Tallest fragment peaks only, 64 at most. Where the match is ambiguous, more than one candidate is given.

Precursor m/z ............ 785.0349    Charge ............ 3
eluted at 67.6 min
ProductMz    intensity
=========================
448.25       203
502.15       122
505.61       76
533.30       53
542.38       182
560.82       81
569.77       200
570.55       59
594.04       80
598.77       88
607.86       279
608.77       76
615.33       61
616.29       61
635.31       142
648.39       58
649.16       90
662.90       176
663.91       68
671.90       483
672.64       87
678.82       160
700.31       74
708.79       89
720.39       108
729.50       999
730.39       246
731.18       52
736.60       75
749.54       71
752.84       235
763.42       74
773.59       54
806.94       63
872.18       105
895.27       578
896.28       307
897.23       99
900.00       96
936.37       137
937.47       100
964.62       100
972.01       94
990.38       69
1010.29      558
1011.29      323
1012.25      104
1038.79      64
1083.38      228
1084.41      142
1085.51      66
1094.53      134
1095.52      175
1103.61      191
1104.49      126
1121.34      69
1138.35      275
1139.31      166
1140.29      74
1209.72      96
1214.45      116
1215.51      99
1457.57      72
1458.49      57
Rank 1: ILAHLTGTEFMQDPDEEFMK picked at isotope +1 [90%]
Backbone bonds with an ion: 9 of 19
Observed mass: 2352.083 Da (M+1 peak)
Explained peaks: y7++ = 448.25; y8++ = 505.61; b10-H2O++ = 533.30; b10++ = 542.38; y9++ = 569.77; b11-H2O++ = 598.77; b11++ = 607.86; y10++ = 635.31; b6 = 649.16; b12-H2O++ = 662.90; b12++ = 671.90; y11++ = 708.79; b13-H2O++ = 720.39; b13++ = 729.50; y7 = 895.27; y7 13C = 896.28; b16++ = 900.00; b9 = 936.37; b9 13C = 937.47; b17++ = 964.62; y8 = 1010.29; y8 13C = 1011.29; b10 = 1083.38; b10 13C = 1084.41; b19-H2O++ = 1094.53; b19++ = 1103.61; y9-NH3 = 1121.34; y9 = 1138.35; y9 13C = 1139.31; b11 = 1214.45; b11 13C = 1215.51; b13 = 1457.57; b13 13C = 1458.49

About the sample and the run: Proteins were subjected to digestion with trypsin. For these spectra the fragmentation method was CID. Fragment masses are of low resolution, good to about 0.5 m/z.